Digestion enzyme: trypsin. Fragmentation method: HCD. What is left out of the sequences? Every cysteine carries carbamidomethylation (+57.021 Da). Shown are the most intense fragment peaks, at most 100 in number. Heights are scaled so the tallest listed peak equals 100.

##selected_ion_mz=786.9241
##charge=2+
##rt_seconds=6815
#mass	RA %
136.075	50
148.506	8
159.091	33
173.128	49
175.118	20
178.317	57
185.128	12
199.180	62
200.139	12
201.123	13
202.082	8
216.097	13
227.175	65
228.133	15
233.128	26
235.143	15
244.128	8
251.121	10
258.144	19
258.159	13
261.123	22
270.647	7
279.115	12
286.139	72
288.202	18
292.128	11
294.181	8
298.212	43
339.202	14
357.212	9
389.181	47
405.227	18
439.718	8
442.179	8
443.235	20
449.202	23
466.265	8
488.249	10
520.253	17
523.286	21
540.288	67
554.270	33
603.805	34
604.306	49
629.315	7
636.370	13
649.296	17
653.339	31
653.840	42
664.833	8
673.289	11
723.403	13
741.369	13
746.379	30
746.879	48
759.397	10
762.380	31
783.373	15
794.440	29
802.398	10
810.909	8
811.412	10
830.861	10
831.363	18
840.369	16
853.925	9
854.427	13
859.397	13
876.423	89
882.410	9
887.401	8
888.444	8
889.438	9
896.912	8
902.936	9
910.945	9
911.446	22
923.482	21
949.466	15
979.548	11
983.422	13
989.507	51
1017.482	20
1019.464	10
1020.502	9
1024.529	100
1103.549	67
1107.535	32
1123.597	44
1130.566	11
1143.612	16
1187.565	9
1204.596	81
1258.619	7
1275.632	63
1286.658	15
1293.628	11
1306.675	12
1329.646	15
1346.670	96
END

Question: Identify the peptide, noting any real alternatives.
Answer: ILAATNLNLEDMVR
Confidence: 0.99

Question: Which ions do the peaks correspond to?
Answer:
- y1, 175.118
- a2, 199.180
- b2, 227.175
- internal-AAT, 244.128
- b3, 298.212
- internal-LAAT, 357.212
- y3, 405.227
- y4, 520.253
- y11-H2O 2+, 629.315
- y5, 649.296
- y12-H2O 2+, 664.833
- y6, 762.380
- b8-NH3, 794.440
- y7-NH3, 859.397
- y7, 876.423
- y8, 989.507
- y9, 1103.549
- y10-NH3, 1187.565
- y10, 1204.596
- y11, 1275.632
- y12-NH3, 1329.646
- y12, 1346.670

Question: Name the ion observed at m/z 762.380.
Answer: That peak, m/z 762.380, is y6: the last 6 residues (LEDMVR), charge 1+.

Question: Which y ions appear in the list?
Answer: y1, y3, y4, y5, y6, y7, y8, y9, y10, y11 and y12.

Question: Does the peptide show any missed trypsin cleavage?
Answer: Missed cleavages: none.